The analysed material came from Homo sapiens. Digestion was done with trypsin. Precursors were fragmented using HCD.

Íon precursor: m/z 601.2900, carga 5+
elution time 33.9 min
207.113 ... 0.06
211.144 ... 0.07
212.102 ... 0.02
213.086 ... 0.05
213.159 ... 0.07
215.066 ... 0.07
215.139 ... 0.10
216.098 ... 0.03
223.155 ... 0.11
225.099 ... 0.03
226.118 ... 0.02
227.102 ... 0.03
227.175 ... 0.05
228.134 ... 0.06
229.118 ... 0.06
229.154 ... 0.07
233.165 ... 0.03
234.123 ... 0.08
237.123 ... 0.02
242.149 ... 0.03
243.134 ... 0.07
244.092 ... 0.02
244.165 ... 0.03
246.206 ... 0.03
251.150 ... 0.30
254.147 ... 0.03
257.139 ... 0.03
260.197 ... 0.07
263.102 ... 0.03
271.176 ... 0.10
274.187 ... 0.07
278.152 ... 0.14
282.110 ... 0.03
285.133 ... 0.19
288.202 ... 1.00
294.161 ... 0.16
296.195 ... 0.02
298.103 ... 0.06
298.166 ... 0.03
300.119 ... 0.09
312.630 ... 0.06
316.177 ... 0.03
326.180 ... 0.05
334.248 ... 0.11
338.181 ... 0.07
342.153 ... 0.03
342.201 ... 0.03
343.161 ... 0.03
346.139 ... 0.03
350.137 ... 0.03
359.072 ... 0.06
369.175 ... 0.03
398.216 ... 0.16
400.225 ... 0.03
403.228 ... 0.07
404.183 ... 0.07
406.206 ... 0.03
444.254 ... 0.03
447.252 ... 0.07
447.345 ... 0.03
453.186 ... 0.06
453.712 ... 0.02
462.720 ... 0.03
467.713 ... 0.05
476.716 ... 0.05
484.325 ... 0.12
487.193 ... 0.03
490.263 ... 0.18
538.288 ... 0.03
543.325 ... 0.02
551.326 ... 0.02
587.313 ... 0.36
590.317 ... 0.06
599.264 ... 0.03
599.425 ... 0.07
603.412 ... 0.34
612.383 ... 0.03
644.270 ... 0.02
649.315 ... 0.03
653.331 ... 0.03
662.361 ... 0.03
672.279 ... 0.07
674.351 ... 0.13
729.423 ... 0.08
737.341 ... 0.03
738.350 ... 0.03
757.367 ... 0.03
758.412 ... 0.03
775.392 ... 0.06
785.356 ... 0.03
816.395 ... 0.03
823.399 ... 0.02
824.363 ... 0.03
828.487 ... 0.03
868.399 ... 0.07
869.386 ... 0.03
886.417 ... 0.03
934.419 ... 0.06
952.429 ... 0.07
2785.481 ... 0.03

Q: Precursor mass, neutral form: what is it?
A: The value is 3001.414 Da, the product of (m/z − 1.00728) and 5.

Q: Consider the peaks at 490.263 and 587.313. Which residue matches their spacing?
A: A gap of 97.050 fits proline (P), residue mass 97.053.

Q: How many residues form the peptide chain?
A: The peptide is 26 residues long.

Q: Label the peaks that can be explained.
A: [(288.202, "y2 +LR"), (403.228, "y3 +D"), (490.263, "y4 +S"), (587.313, "y5 +P"), (294.161, "y5^2+"), (674.351, "y6 +S"), (775.392, "y7 +T"), (823.399, "y22^3+"), (251.150, "b2 +IH"), (398.216, "b3 +F"), (737.341, "b6 +HSD"), (369.175, "b6^2+"), (824.363, "b7 +S"), (952.429, "b8 +Q"), (476.716, "b8^2+"), (869.386, "b15^2+"), (271.176, "y2-17"), (237.123, "y4-17^2+"), (934.419, "b8-18"), (467.713, "b8-18^2+"), (223.155, "a2"), (215.139, "int. IT"), (216.098, "int. SQ"), (225.099, "int. HS"), (229.118, "int. DL"), (242.149, "int. QI"), (257.139, "int. HF-28"), (282.110, "int. PSD-18"), (285.133, "int. HF"), (300.119, "int. PSD"), (342.153, "int. GFH"), (487.193, "int. FHSD")]

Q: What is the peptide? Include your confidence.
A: IHFHSDSQISDQ[+0.9840]GFHITYLTSPSDLR (probable)

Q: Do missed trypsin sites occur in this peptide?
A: The peptide contains none.

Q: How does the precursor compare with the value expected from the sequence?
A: The expected m/z is 601.2914, making the error -2.3 ppm.

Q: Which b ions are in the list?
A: b2, b3, b6, b7, b8 and b15.

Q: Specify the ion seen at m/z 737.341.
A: The ion at m/z 737.341 is b6, corresponding to the first 6 residues (IHFHSD), charge 1+.